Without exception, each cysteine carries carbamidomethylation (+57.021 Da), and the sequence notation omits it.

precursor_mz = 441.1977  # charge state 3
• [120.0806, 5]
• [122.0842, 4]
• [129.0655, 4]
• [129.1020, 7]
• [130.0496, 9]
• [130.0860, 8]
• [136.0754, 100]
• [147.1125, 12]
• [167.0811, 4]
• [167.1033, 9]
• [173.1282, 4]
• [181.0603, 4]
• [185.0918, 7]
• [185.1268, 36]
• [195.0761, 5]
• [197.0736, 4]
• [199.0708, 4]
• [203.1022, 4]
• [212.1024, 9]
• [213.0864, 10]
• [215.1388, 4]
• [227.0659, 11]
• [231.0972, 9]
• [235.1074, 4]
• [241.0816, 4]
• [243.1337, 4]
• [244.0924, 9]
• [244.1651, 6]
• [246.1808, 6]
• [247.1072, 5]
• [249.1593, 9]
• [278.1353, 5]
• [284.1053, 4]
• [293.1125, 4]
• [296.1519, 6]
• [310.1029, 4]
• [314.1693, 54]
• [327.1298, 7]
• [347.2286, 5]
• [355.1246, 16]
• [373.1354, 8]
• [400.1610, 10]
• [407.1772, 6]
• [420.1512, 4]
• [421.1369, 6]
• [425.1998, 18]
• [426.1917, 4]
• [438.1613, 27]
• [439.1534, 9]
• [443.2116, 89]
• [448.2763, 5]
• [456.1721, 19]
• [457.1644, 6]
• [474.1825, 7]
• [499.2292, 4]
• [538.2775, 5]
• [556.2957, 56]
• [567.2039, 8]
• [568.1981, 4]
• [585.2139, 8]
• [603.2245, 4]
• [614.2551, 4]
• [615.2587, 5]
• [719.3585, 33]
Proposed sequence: EDQTEYLEER(+10.01)
Assignment confidence: confident
Not ruled out: none close
Molecular formula: C48[13C]6H82N10[15N]4O24
Theoretical neutral mass: 1320.5709 Da
Bond coverage: 7 of 9
Observed mass: 1320.571 Da
Annotation: 136.08 = Imm-Y, 185.13 = y1, 203.10 = internal TE-CO, 213.09 = internal TE-H2O, 215.14 = internal LE-CO, 227.07 = b2-H2O, 231.10 = internal TE, 243.13 = internal LE, 244.09 = internal DQ, 293.11 = internal EY, 314.17 = y2, 355.12 = b3-H2O, 373.14 = b3, 425.20 = y3-H2O, 443.21 = y3, 456.17 = b4-H2O, 474.18 = b4, 538.28 = y4-H2O, 556.30 = y4, 585.21 = b5-H2O, 603.22 = b5, 719.36 = y5

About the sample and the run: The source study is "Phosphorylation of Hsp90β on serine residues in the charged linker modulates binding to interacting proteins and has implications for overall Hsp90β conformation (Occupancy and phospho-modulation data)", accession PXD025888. The sample derives from Homo sapiens. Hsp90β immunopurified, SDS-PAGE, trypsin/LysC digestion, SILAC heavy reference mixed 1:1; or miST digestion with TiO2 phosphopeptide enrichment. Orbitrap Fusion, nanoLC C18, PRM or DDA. MS used: Orbitrap Fusion.